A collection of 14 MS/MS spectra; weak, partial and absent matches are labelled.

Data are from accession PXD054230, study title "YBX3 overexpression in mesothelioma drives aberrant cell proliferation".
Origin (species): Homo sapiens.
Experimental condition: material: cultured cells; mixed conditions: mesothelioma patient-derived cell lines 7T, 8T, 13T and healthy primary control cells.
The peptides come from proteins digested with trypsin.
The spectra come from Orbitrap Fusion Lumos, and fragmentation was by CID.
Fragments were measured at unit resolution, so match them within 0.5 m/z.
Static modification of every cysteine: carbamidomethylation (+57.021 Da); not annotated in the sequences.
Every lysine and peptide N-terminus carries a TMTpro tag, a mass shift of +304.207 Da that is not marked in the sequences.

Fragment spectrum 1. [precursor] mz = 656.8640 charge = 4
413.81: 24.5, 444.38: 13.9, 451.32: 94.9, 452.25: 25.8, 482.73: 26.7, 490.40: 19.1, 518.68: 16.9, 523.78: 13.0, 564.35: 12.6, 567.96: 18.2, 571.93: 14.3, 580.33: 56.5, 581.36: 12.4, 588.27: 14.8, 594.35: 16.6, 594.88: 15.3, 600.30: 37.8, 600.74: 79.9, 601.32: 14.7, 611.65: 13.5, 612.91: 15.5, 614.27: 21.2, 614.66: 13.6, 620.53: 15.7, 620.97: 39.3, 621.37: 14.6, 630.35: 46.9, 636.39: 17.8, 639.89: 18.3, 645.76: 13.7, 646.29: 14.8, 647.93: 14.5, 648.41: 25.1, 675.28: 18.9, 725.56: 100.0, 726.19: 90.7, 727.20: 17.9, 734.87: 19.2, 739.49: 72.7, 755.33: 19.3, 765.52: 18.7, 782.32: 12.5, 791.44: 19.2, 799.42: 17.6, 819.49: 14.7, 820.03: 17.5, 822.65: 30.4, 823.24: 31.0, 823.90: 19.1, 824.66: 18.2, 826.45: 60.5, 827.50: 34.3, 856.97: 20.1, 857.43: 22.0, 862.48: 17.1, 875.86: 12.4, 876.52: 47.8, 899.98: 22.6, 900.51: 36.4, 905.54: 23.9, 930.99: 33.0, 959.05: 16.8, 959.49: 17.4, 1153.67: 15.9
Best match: STDFAPIKEDFGQEK
Probability correct: 0.99
Theoretical neutral mass: 2623.4315 Da
Precursor error: -1.8 ppm
Cleavages seen: 9 of 14
Species: Homo sapiens
Measured neutral mass: 2623.427 Da
Peak annotations: y1+ at 451.32, y1+ iso1 at 452.25, y2+ at 580.33, y2+ iso1 at 581.36, y10+++ at 600.74, b8++ at 734.87, b4+ at 755.33, y4+ at 765.52, b9++ at 799.42, b5+ at 826.45, b5+ iso1 at 827.50, b10++ at 856.97, y10++ at 900.51, b6-H2O+ at 905.54, b11++ at 930.99, b12++ at 959.05

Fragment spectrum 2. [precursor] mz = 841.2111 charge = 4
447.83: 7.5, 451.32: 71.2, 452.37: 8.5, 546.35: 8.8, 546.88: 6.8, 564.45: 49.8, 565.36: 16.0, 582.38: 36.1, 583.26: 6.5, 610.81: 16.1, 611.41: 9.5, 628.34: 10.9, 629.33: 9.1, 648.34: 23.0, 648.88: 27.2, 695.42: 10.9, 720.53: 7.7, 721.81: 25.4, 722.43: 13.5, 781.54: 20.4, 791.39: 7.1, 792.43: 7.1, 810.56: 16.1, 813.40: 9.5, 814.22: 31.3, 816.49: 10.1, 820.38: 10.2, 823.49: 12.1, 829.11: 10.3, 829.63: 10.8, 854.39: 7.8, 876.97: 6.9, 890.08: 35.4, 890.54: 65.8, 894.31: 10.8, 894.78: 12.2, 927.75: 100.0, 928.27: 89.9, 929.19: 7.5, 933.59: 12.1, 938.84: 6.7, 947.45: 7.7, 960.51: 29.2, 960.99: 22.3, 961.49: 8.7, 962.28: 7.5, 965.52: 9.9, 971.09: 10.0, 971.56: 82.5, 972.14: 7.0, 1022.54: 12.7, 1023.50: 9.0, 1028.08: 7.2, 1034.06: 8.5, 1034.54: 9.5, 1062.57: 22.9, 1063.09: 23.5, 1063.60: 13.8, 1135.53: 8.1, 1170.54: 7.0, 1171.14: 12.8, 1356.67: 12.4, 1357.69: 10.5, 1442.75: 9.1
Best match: IFTDLQSEGFPVIETSTLTEEGVIK
Probability correct: 0.90
Theoretical neutral mass: 3360.8202 Da
Precursor error: -1.4 ppm
Cleavages seen: 9 of 24
Species: Homo sapiens
Measured neutral mass: 3360.815 Da
Peak annotations: b5++ at 447.83, y1+ at 451.32, y1+ iso1 at 452.37, y2-H2O+ at 546.35, y2+ at 564.45, b3-H2O+ or b9++ at 648.34, y4+ at 720.53, b4+ at 781.54, b13++ at 876.97, y15++ at 960.99, b6+ at 1022.54, b6+ iso1 at 1023.50, y16++ at 1034.54, y17++ or y7-NH3+ at 1062.57, y19++ at 1170.54, b10+ at 1442.75

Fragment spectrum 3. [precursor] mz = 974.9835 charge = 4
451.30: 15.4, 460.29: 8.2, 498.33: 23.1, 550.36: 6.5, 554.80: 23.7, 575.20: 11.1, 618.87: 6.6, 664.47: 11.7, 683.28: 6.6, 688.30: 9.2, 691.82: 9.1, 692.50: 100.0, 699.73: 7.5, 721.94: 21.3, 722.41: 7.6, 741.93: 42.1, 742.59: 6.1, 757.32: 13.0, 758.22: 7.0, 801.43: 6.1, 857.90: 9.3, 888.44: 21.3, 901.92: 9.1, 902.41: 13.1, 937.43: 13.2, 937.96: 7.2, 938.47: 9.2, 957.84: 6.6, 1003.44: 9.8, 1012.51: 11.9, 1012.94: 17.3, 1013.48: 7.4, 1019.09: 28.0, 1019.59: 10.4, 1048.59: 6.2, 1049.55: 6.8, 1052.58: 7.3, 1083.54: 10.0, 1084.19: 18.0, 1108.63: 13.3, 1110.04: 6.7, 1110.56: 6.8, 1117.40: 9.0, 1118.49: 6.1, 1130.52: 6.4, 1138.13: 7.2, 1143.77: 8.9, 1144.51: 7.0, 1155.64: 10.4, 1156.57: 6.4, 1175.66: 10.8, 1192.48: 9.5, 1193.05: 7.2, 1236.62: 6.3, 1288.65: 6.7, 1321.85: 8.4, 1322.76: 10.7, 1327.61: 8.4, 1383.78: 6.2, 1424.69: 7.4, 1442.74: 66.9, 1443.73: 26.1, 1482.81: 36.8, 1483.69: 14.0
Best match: YAMDAFGGPIWSMAASPSGSQLLVGCEDGSVK
Probability correct: 0.90
Theoretical neutral mass: 3895.9080 Da
Precursor error: -0.8 ppm
Cleavages seen: 9 of 31
Species: Homo sapiens
Measured neutral mass: 3895.905 Da
Peak annotations: y1+ at 451.30, y2+ at 550.36, b10++ at 664.47, a4+ or b11++ at 757.32, b6+ at 1003.44, y17++ at 1012.94, y19++ at 1083.54, b8+ at 1117.40, b8+ iso1 at 1118.49, y8+ at 1155.64, y8+ iso1 at 1156.57, y21++ at 1192.48, y9-H2O+ at 1236.62, b10+ at 1327.61

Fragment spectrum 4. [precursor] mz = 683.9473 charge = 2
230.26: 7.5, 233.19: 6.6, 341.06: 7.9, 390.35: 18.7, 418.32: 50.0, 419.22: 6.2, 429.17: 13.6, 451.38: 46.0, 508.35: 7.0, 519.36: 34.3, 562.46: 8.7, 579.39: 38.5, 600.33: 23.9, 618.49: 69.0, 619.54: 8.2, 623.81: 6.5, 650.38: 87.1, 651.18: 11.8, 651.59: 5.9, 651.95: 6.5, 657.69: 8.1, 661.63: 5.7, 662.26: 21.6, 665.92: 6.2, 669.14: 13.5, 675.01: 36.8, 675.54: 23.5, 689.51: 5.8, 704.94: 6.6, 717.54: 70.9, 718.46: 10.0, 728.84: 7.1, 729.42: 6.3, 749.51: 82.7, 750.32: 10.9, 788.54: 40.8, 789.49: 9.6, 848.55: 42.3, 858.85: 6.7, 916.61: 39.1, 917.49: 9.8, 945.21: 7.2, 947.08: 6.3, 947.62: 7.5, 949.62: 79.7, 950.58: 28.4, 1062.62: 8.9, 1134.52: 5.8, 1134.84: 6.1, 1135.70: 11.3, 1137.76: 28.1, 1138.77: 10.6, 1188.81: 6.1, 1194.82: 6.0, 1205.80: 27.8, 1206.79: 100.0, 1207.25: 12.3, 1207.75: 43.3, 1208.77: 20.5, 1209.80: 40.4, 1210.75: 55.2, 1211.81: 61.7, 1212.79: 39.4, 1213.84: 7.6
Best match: LTVVAQK
Probability correct: 0.99
Theoretical neutral mass: 1365.8841 Da
Precursor error: -2.9 ppm
Cleavages seen: 6 of 6
Species: Homo sapiens
Measured neutral mass: 1365.880 Da
Peak annotations: a1+ at 390.35, b1+ at 418.32, b1+ iso1 at 419.22, y1+ at 451.38, b2+ at 519.36, y2-NH3+ at 562.46, y2+ at 579.39, b3-H2O+ at 600.33, b3+ at 618.49, b3+ iso1 at 619.54, y3+ at 650.38, prec-H2O++ at 675.01, a4+ at 689.51, b4+ at 717.54, b4+ iso1 at 718.46, y4+ at 749.51, y4+ iso1 at 750.32, b5+ at 788.54, b5+ iso1 at 789.49, y5+ at 848.55, b6+ at 916.61, b6+ iso1 at 917.49, y6+ at 949.62, y6+ iso1 at 950.58

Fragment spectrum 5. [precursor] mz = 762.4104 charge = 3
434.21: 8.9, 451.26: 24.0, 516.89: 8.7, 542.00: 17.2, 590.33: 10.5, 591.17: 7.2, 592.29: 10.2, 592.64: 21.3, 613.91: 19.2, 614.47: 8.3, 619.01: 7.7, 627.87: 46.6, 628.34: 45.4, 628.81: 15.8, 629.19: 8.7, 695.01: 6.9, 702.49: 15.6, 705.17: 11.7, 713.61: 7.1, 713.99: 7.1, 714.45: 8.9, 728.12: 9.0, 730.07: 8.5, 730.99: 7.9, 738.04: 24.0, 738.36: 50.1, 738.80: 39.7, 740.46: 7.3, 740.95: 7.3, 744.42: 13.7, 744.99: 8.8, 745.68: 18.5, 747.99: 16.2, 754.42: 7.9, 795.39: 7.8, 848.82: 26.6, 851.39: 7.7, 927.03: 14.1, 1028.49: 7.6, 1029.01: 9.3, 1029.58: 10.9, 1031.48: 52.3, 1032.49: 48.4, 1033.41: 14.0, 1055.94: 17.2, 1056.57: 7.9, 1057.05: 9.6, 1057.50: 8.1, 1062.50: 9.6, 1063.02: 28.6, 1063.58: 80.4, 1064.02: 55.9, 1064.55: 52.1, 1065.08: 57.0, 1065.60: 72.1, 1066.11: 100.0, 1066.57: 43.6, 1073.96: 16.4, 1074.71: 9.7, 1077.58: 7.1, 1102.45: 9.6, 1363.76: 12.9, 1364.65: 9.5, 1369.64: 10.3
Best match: ESKETAPGGTESQSLR
Probability correct: 0.90
Theoretical neutral mass: 2284.2156 Da
Precursor error: -2.7 ppm
Cleavages seen: 7 of 15
Species: Homo sapiens
Measured neutral mass: 2284.209 Da
Peak annotations: b1+ at 434.21, b4++ at 542.00, y5+ at 590.33, b5++ at 592.64, b6++ at 627.87, b8++ at 705.17, b11++ at 848.82, y10+ at 1031.48, b15++ at 1055.94, b4-NH3+ at 1065.60, y11+ at 1102.45

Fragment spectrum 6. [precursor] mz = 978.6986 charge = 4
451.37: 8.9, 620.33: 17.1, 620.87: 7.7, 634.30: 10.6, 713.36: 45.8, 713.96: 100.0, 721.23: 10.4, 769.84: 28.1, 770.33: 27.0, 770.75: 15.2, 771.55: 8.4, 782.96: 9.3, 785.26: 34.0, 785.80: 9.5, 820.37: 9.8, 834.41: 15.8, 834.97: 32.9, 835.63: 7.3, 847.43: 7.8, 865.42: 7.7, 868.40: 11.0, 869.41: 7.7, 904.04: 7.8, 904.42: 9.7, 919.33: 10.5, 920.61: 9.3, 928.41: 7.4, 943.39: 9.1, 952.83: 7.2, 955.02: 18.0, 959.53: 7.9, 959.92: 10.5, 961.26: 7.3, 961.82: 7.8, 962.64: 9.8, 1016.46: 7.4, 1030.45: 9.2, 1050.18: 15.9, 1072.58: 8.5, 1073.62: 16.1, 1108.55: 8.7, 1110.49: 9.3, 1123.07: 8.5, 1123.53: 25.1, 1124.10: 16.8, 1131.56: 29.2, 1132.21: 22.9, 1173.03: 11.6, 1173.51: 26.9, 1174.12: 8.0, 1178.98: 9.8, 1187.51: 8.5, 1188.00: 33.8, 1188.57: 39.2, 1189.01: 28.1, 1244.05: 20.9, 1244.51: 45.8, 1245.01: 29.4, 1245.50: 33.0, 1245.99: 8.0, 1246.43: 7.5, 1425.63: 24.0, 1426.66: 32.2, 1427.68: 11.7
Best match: ALMDEEDMDDVVDADEYLIPQQGFFSSPSTSR
Probability correct: 0.90
Theoretical neutral mass: 3910.7726 Da
Precursor error: -1.9 ppm
Cleavages seen: 11 of 31
Species: Homo sapiens
Measured neutral mass: 3910.765 Da
Peak annotations: b3+ at 620.33, y6+ at 634.30, y13++ at 713.36, y7+ at 721.23, y14++ at 769.84, y8+ at 868.40, y8+ iso1 at 869.41, y18++ at 1030.45, y10+ at 1072.58, b7+ at 1108.55, y20++ at 1123.07, y21++ at 1173.03, b18++ at 1188.00, b19++ at 1244.51, y13+ at 1425.63

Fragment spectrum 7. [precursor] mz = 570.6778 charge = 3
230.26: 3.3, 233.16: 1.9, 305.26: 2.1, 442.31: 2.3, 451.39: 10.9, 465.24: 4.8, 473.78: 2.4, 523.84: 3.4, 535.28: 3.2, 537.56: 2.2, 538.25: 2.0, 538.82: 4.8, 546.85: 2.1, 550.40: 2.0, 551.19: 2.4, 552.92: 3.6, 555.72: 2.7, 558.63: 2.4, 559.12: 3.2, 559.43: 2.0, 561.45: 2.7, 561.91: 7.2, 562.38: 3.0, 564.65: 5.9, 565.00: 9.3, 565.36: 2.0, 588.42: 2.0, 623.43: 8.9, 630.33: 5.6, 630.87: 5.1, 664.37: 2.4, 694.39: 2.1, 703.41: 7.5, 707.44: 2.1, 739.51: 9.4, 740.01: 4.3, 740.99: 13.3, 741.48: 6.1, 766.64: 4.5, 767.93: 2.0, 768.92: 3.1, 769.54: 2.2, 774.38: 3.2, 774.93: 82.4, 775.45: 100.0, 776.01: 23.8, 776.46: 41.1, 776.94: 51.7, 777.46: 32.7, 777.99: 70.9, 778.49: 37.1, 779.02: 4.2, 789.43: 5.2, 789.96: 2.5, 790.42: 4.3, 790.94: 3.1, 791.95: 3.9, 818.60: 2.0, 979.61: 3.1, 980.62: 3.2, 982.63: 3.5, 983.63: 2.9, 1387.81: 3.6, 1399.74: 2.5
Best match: CVVVGNGGVLK
Probability correct: 0.90
Theoretical neutral mass: 1709.0155 Da
Precursor error: -2.3 ppm
Cleavages seen: 3 of 10
Species: Homo sapiens
Measured neutral mass: 1709.012 Da
Peak annotations: y1+ at 451.39, b1+ at 465.24, y10++ at 623.43, y5+ at 777.99

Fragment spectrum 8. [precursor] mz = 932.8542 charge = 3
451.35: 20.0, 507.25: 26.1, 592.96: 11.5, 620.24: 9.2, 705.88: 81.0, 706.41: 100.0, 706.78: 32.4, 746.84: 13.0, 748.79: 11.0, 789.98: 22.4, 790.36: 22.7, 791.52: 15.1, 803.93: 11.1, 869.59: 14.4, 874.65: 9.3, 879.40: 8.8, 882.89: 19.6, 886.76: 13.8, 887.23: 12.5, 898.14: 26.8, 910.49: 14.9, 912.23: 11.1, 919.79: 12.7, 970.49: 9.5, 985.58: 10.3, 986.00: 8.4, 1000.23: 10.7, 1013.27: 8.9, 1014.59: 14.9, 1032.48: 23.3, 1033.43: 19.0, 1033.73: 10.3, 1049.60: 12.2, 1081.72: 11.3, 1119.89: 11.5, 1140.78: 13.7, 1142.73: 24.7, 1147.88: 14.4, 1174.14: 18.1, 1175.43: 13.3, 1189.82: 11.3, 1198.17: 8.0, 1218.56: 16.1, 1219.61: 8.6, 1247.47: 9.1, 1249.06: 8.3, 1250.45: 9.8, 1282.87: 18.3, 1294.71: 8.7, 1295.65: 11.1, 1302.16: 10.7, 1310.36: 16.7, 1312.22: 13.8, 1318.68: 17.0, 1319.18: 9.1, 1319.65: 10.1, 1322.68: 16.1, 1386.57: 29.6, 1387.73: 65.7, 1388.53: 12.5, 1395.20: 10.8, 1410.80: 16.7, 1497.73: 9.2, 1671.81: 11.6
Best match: KYLLGVQPAWGSAEAVDIDR
Probability correct: 0.90
Theoretical neutral mass: 2795.5467 Da
Precursor error: -2.1 ppm
Cleavages seen: 7 of 19
Species: Homo sapiens
Measured neutral mass: 2795.541 Da
Peak annotations: b3++ at 507.25, b7++ at 706.41, b9++ at 789.98, b10++ at 882.89, a3+ at 985.58, y10+ at 1032.48, y10+ iso1 at 1033.43, b15-H2O++ at 1081.72, b17++ at 1198.17, y11+ at 1218.56, y11+ iso1 at 1219.61, b6+ at 1282.87, b19++ at 1312.22, y13+ at 1386.57, b7+ at 1410.80

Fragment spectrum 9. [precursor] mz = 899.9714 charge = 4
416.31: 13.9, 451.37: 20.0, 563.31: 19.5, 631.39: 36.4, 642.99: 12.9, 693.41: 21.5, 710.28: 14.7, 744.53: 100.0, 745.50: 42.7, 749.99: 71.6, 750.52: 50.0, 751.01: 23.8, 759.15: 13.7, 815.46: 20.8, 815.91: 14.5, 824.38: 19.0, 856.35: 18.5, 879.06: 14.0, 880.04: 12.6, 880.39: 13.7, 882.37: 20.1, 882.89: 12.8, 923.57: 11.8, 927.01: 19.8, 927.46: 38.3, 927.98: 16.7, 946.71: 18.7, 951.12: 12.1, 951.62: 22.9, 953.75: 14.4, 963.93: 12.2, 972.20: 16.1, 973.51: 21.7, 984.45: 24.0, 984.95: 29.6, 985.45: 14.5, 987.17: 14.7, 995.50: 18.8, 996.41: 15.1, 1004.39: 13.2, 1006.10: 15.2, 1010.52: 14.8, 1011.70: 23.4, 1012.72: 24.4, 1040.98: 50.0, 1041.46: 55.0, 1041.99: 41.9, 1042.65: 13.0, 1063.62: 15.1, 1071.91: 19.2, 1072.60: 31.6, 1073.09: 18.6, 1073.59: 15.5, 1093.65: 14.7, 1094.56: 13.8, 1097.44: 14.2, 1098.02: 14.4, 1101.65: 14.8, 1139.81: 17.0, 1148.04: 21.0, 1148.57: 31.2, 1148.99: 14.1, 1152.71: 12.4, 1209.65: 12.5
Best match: NLVLPGIGSFTIIDGNQVSGEDAGNNFFLQR
Probability correct: 0.90
Theoretical neutral mass: 3595.8596 Da
Precursor error: -0.8 ppm
Cleavages seen: 14 of 30
Species: Homo sapiens
Measured neutral mass: 3595.856 Da
Peak annotations: y3+ at 416.31, y4+ at 563.31, b3+ at 631.39, y5+ at 710.28, b4+ at 744.53, b4+ iso1 at 745.50, y6+ at 824.38, y17++ at 927.01, y18++ at 984.45, y8+ at 995.50, y8+ iso1 at 996.41, b7+ at 1011.70, y19++ at 1041.46, b18++ at 1072.60, y20++ at 1097.44, y21++ at 1148.04

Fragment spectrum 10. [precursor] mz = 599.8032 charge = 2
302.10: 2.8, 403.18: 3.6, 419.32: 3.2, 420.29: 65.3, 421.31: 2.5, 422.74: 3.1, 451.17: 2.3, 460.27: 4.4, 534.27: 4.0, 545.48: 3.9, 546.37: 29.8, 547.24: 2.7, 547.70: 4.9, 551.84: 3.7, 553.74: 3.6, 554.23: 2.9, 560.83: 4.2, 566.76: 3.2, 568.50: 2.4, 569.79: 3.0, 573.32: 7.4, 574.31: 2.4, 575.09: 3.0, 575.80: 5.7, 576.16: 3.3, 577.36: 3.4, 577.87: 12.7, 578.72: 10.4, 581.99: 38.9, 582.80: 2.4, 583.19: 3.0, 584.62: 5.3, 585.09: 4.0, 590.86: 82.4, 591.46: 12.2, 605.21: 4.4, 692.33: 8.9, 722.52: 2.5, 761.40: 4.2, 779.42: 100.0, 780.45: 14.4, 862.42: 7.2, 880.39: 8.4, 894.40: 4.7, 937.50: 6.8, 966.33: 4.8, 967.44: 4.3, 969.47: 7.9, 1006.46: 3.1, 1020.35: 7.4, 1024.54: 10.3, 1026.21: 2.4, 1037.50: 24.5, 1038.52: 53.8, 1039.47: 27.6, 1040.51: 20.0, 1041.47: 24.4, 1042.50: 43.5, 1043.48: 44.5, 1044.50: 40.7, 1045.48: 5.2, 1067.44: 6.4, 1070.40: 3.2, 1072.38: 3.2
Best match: DGGASSTGSR
Probability correct: 0.99
Theoretical neutral mass: 1197.5910 Da
Precursor error: +0.7 ppm
Cleavages seen: 6 of 9
Species: Homo sapiens
Measured neutral mass: 1197.592 Da
Peak annotations: y4+ or b1+ at 420.29, b3+ at 534.27, prec-H2O++ at 590.86, b5+ at 692.33, y9+ at 779.42, y9+ iso1 at 780.45, b7-H2O+ at 862.42, b7+ at 880.39, b8+ at 937.50, b9-H2O+ at 1006.46, b9+ at 1024.54

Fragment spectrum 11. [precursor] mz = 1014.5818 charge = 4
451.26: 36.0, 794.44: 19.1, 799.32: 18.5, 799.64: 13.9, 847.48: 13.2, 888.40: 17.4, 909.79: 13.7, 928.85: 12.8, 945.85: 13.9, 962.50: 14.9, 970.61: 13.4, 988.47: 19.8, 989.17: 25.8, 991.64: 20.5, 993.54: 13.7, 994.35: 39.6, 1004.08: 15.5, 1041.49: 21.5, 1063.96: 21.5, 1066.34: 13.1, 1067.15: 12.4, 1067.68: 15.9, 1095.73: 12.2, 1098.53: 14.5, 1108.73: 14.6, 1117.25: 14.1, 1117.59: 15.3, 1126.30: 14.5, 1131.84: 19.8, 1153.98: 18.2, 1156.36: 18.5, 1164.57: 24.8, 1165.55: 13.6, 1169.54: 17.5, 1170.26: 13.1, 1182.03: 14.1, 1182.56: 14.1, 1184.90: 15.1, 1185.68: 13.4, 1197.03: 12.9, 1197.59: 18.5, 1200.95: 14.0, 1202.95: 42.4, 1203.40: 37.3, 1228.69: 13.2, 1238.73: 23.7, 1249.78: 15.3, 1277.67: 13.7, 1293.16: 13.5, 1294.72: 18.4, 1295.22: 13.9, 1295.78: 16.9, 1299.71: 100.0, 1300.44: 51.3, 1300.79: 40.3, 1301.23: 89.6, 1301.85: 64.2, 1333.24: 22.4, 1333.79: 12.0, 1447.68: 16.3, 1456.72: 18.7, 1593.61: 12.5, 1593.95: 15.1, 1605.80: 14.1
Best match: TVQLTSSELESTLETLKAENQPIRDVLK
Probability correct: 0.75
Measured neutral mass: 4054.298 Da
Peak annotations: y1+ at 451.26, b5+ at 847.48, b15++ at 962.50, a7+ at 993.54, y22+++ at 1041.49, y14++ at 1117.59, b25+++ at 1131.84, y15++ at 1182.03, y16++ at 1238.73, b21++ at 1456.72

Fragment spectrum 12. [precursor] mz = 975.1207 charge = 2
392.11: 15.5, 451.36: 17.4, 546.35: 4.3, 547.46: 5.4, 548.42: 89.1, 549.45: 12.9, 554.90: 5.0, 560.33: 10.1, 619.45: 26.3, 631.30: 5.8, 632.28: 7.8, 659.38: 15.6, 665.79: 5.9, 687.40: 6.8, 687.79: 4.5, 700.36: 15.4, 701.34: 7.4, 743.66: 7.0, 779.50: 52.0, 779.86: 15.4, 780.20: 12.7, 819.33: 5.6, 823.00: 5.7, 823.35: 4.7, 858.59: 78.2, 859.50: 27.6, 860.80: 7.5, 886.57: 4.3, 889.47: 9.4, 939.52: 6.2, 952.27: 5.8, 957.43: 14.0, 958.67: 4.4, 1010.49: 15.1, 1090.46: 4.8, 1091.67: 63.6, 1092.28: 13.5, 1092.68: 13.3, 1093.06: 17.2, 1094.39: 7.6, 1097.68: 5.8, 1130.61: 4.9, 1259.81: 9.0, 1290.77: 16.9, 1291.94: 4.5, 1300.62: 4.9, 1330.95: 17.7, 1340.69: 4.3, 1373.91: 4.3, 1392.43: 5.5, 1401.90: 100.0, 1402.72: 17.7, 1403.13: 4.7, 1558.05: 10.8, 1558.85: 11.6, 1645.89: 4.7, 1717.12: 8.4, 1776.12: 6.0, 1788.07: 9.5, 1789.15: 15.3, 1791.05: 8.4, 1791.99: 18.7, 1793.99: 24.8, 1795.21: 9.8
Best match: SPAVKPAAAPK
Probability correct: 0.99
Theoretical neutral mass: 1948.2291 Da
Precursor error: -1.2 ppm
Cleavages seen: 8 of 10
Species: Homo sapiens
Measured neutral mass: 1948.227 Da
Peak annotations: y1+ at 451.36, b5++ at 546.35, y2+ at 548.42, y2+ iso1 at 549.45, b3+ at 560.33, y3+ at 619.45, a4+ at 631.30, b4+ at 659.38, y10++ at 779.50, y6+ at 858.59, y6+ iso1 at 859.50, b5+ at 1091.67, b7+ at 1259.81, y7+ at 1290.77, y7+ iso1 at 1291.94, b8+ at 1330.95, a9+ at 1373.91, b9+ at 1401.90, b9+ iso1 at 1402.72, y10+ at 1558.05, y10+ iso1 at 1558.85

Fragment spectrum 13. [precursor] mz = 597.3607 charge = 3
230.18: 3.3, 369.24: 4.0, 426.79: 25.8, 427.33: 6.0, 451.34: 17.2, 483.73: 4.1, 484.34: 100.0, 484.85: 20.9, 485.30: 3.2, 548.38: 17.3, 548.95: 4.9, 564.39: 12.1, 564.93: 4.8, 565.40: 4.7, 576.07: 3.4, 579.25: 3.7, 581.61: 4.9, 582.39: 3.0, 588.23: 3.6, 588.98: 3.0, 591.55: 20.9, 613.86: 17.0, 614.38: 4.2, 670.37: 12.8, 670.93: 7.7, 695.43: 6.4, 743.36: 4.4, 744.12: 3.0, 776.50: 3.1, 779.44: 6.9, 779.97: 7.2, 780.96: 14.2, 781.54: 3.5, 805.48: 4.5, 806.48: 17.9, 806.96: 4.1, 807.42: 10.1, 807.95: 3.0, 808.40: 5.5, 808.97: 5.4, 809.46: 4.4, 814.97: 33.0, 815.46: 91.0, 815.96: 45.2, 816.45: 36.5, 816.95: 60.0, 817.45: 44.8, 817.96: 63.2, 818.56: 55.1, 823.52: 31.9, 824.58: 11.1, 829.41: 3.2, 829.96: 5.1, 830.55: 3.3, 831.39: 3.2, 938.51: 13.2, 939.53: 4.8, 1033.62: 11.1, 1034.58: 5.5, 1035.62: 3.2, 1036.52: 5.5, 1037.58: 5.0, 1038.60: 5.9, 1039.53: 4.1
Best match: KDDQMLK
Probability correct: 0.99
Theoretical neutral mass: 1789.0589 Da
Precursor error: +0.7 ppm
Cleavages seen: 5 of 6
Species: Homo sapiens
Measured neutral mass: 1789.060 Da
Peak annotations: b2++ at 426.79, y1+ at 451.34, b3++ at 484.34, b4++ at 548.38, y2+ at 564.39, prec-H2O+++ at 591.55, b5++ at 613.86, b6++ at 670.37, y3+ at 695.43, y4-NH3+ at 806.48, y4+ at 823.52, y5+ at 938.51

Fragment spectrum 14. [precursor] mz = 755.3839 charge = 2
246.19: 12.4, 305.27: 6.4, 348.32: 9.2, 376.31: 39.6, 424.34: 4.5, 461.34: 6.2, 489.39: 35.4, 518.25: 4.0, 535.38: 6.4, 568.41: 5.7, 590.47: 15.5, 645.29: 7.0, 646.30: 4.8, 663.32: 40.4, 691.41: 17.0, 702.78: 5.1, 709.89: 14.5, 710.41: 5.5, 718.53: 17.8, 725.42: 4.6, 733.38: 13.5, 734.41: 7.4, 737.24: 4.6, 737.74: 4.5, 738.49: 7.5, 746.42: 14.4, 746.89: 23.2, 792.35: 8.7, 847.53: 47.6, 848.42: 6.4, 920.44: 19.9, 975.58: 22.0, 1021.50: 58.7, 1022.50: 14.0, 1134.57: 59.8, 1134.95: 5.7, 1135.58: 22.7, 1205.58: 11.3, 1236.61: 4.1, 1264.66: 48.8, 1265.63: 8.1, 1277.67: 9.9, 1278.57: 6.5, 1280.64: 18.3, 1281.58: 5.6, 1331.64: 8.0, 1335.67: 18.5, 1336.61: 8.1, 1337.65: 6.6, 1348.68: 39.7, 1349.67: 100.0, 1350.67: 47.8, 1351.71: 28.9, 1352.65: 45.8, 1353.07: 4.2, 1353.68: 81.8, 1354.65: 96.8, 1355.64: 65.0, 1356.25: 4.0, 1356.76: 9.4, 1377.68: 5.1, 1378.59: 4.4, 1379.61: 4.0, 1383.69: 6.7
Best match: AITQEQCEAR
Probability correct: 0.99
Theoretical neutral mass: 1508.7578 Da
Precursor error: -3.0 ppm
Cleavages seen: 8 of 9
Species: Homo sapiens
Measured neutral mass: 1508.753 Da
Peak annotations: y2+ at 246.19, a1+ at 348.32, b1+ at 376.31, a2+ at 461.34, b2+ at 489.39, y4-NH3+ at 518.25, y4+ at 535.38, b3+ at 590.47, y5-H2O+ at 645.29, y5+ at 663.32, b4+ at 718.53, prec-H2O++ at 746.42, y6+ at 792.35, b5+ at 847.53, b5+ iso1 at 848.42, y7+ at 920.44, b6+ at 975.58, y8+ at 1021.50, y8+ iso1 at 1022.50, y9+ at 1134.57, a8+ at 1236.61, b8+ at 1264.66, b8+ iso1 at 1265.63, b9+ at 1335.67, b9+ iso1 at 1336.61